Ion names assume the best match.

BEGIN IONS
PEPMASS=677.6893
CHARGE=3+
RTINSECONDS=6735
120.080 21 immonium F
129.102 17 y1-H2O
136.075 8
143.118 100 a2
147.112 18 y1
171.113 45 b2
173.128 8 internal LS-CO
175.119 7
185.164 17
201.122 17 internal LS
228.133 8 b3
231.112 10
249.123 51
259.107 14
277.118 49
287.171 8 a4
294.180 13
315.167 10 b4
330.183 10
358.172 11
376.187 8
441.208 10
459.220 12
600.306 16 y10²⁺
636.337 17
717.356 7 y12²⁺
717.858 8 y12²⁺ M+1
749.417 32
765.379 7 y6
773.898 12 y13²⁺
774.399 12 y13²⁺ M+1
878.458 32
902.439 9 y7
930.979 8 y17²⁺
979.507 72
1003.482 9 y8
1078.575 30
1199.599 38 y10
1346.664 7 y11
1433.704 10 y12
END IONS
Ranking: {"AVGSGLLSFPVTHFDDQLK": "99%"}
PTMs: none
Molecular formula: C93H143N23O28
Mass error: -0.6 ppm
Matched intensity: 49%
Cleavages seen: 11 of 18
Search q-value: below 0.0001
Measured neutral mass: 2030.046 Da
Residues whose order the peaks leave open: A1-V2, G5-L6, P10-V11, F14-L18
Apparently also in the isolation window: EFVTELNEVFK, charge 2, m/z 677.85; its peaks: 277.118 is b2, 294.180 is y2, 376.187 is b3, 636.337 is y5, 749.417 is y6, 878.458 is y7, 979.507 is y8, 1078.575 is y9

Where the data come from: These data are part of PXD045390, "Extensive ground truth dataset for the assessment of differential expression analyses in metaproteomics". The peptides come from proteins digested with trypsin. Run on Orbitrap Exploris 480, fragmented with HCD.